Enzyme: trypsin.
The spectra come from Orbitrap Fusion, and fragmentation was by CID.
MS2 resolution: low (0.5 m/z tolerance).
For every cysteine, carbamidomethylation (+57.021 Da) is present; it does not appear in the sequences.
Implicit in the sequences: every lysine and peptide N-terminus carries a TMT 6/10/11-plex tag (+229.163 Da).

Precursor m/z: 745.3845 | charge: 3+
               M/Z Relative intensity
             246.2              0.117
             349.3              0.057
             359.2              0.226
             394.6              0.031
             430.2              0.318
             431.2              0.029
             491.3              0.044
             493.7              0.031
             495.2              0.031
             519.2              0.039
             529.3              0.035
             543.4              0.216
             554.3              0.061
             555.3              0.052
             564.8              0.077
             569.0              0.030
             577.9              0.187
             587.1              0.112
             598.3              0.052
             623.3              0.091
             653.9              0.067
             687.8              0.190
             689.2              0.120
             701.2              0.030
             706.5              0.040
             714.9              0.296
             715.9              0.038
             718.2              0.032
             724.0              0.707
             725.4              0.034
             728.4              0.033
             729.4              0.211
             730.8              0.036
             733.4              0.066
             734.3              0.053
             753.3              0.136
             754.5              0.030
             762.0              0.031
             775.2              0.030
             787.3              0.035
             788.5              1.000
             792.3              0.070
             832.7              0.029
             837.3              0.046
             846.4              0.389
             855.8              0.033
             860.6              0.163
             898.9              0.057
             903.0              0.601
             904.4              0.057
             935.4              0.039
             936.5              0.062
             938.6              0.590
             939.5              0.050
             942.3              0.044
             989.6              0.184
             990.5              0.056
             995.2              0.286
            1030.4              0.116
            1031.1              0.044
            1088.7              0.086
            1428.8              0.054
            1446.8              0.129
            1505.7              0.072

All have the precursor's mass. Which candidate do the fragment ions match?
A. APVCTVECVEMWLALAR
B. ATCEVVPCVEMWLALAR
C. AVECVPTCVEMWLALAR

C. Matches (b and y ions) = 12 for A, 12 for B and 15 for C.

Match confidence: 99%
Fragment matches: 246.2 y2 +AR, 359.2 y3 +L, 430.2 y4 +A, 543.4 y5 +L, 729.4 y6 +W, 860.6 y7 +M, 989.6 y8 +E, 495.2 y8++, 1088.7 y9 +V, 1446.8 y12 +PTC, 724.0 y12++, 529.3 b3 +AVE, 689.2 b4 +C, 788.5 b5 +V, 623.3 b9++, 687.8 b10++ +E, 1505.7 b11 +M, 753.3 b11++, 846.4 b12++ +W, 903.0 b13++ +L, 938.6 b14++ +A, 995.2 b15++ +L, 1030.4 b16++ +A, 1428.8 y12-H2O, 714.9 y12-H2O++, 564.8 b8-H2O++, 431.2 y4 13C, 990.5 y8 13C